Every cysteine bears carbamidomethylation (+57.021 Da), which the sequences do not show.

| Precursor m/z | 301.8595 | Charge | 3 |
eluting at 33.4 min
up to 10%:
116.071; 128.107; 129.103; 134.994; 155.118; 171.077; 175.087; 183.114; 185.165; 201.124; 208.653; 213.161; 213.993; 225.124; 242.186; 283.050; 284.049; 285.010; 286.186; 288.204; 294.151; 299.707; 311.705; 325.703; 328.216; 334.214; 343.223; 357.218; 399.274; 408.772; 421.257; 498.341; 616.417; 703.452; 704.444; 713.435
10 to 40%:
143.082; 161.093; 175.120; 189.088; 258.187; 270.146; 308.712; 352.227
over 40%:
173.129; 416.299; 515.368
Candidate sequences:
1) SLSTVLKR | 0.99
PTMs: none
Elemental formula: C39H74N12O12
Monoisotopic mass: 902.5549 Da
Mass error: +1.9 ppm
Explained intensity: 81%
Source protein: 1-phosphatidylinositol 3-phosphate 5-kinase (PIKFYVE, Q9Y2I7)
Location: 130-137
Species: Homo sapiens
Residues whose order the peaks leave open: L6-K7
Marked peaks: 161.09 internal-ST-28, 171.08 internal-ST-18, 173.13 a2, 175.12 y1, 183.11 b2-18, 185.17 internal-VL-28, 189.09 internal-ST, 201.12 b2, 208.65 y3^2, 213.16 internal-VL, 242.19 internal-LK, 258.19 y4^2, 270.15 b3-18, 286.19 y2-17, 299.71 y5-18^2, 308.71 y5^2, 343.22 y6-18^2, 352.23 y6^2, 399.27 y3-17, 408.77 y7^2, 416.30 y3, 498.34 y4-17, 515.37 y4, 616.42 y5, 703.45 y6

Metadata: Sample origin: Homo sapiens. Protein cleavage by trypsin. Tandem mass spectra were obtained by HCD.